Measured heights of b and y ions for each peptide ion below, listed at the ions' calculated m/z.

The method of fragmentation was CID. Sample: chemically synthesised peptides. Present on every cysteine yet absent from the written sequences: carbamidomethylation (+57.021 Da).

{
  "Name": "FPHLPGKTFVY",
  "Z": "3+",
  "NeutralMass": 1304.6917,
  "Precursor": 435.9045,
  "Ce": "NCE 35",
  "peak_list": [[182.081, 33.4, "y1"], [191.597, 0.1, "b3++"], [245.128, 0.6, "b2"], [248.139, 2.5, "b4++"], [281.150, 1.5, "y2"], [296.666, 0.2, "b5++"], [325.176, 0.5, "b6++"], [382.187, 8.5, "b3"], [389.224, 0.8, "b7++"], [406.221, 23.9, "y7++"], [428.218, 0.3, "y3"], [439.748, 0.2, "b8++"], [462.763, 2.7, "y8++"], [495.271, 23.2, "b4"], [513.282, 3.2, "b9++"], [529.266, 0.3, "y4"], [531.293, 1.7, "y9++"], [562.816, 100.0, "b10++"], [579.819, 14.8, "y10++"], [592.324, 0.8, "b5"], [649.346, 0.4, "b6"], [657.361, 0.1, "y5"], [714.382, 1.3, "y6"], [777.441, 1.2, "b7"], [811.435, 4.3, "y7"], [878.488, 0.2, "b8"], [924.519, 0.2, "y8"], [1025.557, 0.1, "b9"]]
}

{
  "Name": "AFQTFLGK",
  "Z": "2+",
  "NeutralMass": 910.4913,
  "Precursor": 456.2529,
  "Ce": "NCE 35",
  "peak_list": [[147.113, 0.8, "y1"], [204.134, 10.5, "y2"], [219.113, 33.4, "b2"], [283.171, 0.1, "y5++"], [317.218, 5.8, "y3"], [347.171, 34.0, "b3"], [347.200, 34.0, "y6++"], [420.734, 8.8, "y7++"], [448.219, 35.3, "b4"], [464.287, 7.9, "y4"], [565.334, 41.3, "y5"], [595.287, 2.9, "b5"], [693.393, 100.0, "y6"], [708.372, 9.6, "b6"], [765.393, 1.5, "b7"], [840.461, 0.9, "y7"]]
}

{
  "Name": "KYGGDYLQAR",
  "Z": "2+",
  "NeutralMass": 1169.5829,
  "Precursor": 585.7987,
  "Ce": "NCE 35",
  "peak_list": [[175.119, 1.3, "y1"], [246.156, 2.2, "y2"], [261.121, 0.1, "b5++"], [292.166, 7.3, "b2"], [325.685, 0.1, "y5++"], [342.653, 0.1, "b6++"], [349.187, 1.1, "b3"], [374.215, 5.8, "y3"], [383.198, 0.1, "y6++"], [399.195, 0.2, "b7++"], [406.208, 0.9, "b4"], [411.709, 0.6, "y7++"], [440.220, 0.6, "y8++"], [487.299, 8.2, "y4"], [498.743, 0.5, "b9++"], [521.235, 20.3, "b5"], [521.751, 20.3, "y9++"], [650.362, 41.9, "y5"], [684.299, 2.2, "b6"], [765.389, 5.6, "y6"], [797.383, 3.7, "b7"], [822.410, 11.0, "y7"], [879.432, 95.8, "y8"], [925.441, 3.0, "b8"], [996.479, 3.5, "b9"], [1042.495, 100.0, "y9"]]
}

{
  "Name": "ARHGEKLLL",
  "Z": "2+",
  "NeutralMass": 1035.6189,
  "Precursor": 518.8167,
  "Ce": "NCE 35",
  "peak_list": [[228.146, 2.9, "b2"], [245.186, 4.8, "y2"], [276.138, 0.1, "b5++"], [308.207, 0.1, "y5++"], [336.718, 0.1, "y6++"], [340.185, 3.9, "b6++"], [358.270, 0.8, "y3"], [365.204, 1.6, "b3"], [396.727, 24.0, "b7++"], [405.248, 1.4, "y7++"], [422.226, 2.7, "b4"], [453.269, 100.0, "b8++"], [483.298, 1.2, "y8++"], [486.365, 3.6, "y4"], [551.268, 5.5, "b5"], [615.408, 0.4, "y5"], [672.429, 0.8, "y6"], [679.363, 9.7, "b6"], [792.448, 10.8, "b7"], [809.488, 3.0, "y7"], [905.532, 1.3, "b8"]]
}

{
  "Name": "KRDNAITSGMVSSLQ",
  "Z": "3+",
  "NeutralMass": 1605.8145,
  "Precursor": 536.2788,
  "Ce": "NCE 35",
  "peak_list": [[260.160, 2.1, "y2"], [285.203, 0.4, "b2"], [293.159, 0.5, "b5++"], [347.193, 0.6, "y3"], [349.701, 0.9, "b6++"], [400.225, 0.8, "b7++"], [400.230, 0.8, "b3"], [434.225, 1.6, "y4"], [443.741, 3.1, "b8++"], [472.251, 2.6, "b9++"], [514.273, 2.9, "b4"], [585.310, 1.2, "b5"], [587.306, 5.0, "b11++"], [630.822, 4.5, "b12++"], [664.333, 0.6, "y6"], [674.338, 11.6, "b13++"], [698.394, 0.9, "b6"], [730.880, 100.0, "b14++"], [739.867, 5.0, "y14++"], [799.442, 0.4, "b7"], [808.387, 0.4, "y8"], [886.474, 0.2, "b8"], [909.435, 0.4, "y9"], [943.496, 0.9, "b9"], [1022.519, 0.1, "y10"], [1093.556, 0.1, "y11"], [1173.604, 0.1, "b11"], [1322.626, 0.1, "y13"]]
}

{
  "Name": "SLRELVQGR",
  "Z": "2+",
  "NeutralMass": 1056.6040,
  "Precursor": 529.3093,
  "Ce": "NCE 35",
  "peak_list": [[175.119, 16.1, "y1"], [201.123, 10.7, "b2"], [230.137, 0.2, "y4++"], [232.140, 13.8, "y2"], [300.179, 2.4, "b5++"], [349.713, 1.9, "b6++"], [351.201, 0.3, "y6++"], [357.224, 25.1, "b3"], [360.199, 32.2, "y3"], [429.251, 18.8, "y7++"], [442.253, 7.1, "b8++"], [459.267, 54.6, "y4"], [486.267, 35.4, "b4"], [572.352, 60.0, "y5"], [599.351, 27.9, "b5"], [698.420, 66.9, "b6"], [701.394, 100.0, "y6"], [826.478, 48.6, "b7"], [857.495, 0.6, "y7"], [883.500, 33.0, "b8"], [970.579, 0.1, "y8"]]
}

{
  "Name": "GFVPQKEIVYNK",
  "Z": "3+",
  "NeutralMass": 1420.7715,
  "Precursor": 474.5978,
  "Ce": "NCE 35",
  "peak_list": [[147.113, 0.3, "y1"], [205.097, 14.5, "b2"], [261.156, 1.4, "y2"], [262.147, 4.1, "y4++"], [304.166, 26.0, "b3"], [318.689, 3.2, "y5++"], [329.190, 0.5, "b6++"], [393.711, 6.1, "b7++"], [401.218, 1.1, "b4"], [424.219, 21.1, "y3"], [447.258, 2.4, "y7++"], [450.253, 41.9, "b8++"], [499.787, 27.8, "b9++"], [511.287, 0.7, "y8++"], [523.287, 32.4, "y4"], [529.277, 0.5, "b5"], [559.814, 100.0, "y9++"], [581.319, 0.9, "b10++"], [609.348, 46.7, "y10++"], [636.372, 5.1, "y5"], [638.340, 1.9, "b11++"], [657.372, 0.3, "b6"], [682.882, 0.3, "y11++"], [765.414, 0.7, "y6"], [786.414, 7.5, "b7"], [893.509, 0.1, "y7"], [899.499, 4.4, "b8"], [998.567, 0.1, "b9"]]
}

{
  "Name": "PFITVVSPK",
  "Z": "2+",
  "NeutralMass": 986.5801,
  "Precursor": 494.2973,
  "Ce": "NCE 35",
  "peak_list": [[147.113, 0.2, "y1"], [244.166, 5.3, "y2"], [245.128, 47.4, "b2"], [265.171, 0.1, "y5++"], [331.198, 17.3, "y3"], [358.213, 17.7, "b3"], [372.237, 0.2, "y7++"], [430.266, 10.8, "y4"], [445.771, 0.9, "y8++"], [459.260, 5.5, "b4"], [529.334, 11.4, "y5"], [558.329, 6.6, "b5"], [630.382, 51.3, "y6"], [657.397, 7.7, "b6"], [743.466, 100.0, "y7"], [744.429, 23.0, "b7"], [841.482, 0.4, "b8"], [890.535, 16.2, "y8"]]
}

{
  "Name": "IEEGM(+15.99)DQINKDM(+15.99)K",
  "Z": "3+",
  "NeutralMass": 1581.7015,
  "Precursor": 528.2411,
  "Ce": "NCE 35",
  "peak_list": [[205.091, 0.1, "y3++"], [243.134, 21.0, "b2"], [269.139, 0.2, "y4++"], [294.148, 10.1, "y2"], [326.160, 0.7, "y5++"], [372.177, 3.0, "b3"], [382.702, 1.3, "y6++"], [409.175, 0.7, "y3"], [429.198, 0.7, "b4"], [446.731, 4.3, "y7++"], [504.245, 1.1, "y8++"], [537.270, 0.4, "y4"], [576.233, 0.4, "b5"], [577.763, 1.2, "y9++"], [645.288, 10.3, "b11++"], [651.313, 0.9, "y5"], [670.795, 100.0, "y11++"], [691.260, 1.7, "b6"], [718.805, 0.7, "b12++"], [735.316, 30.0, "y12++"], [764.397, 0.4, "y6"], [819.319, 0.7, "b7"], [892.456, 0.8, "y7"], [932.403, 0.6, "b8"], [1007.483, 0.1, "y8"], [1046.446, 0.2, "b9"], [1174.541, 0.1, "b10"], [1289.568, 0.1, "b11"]]
}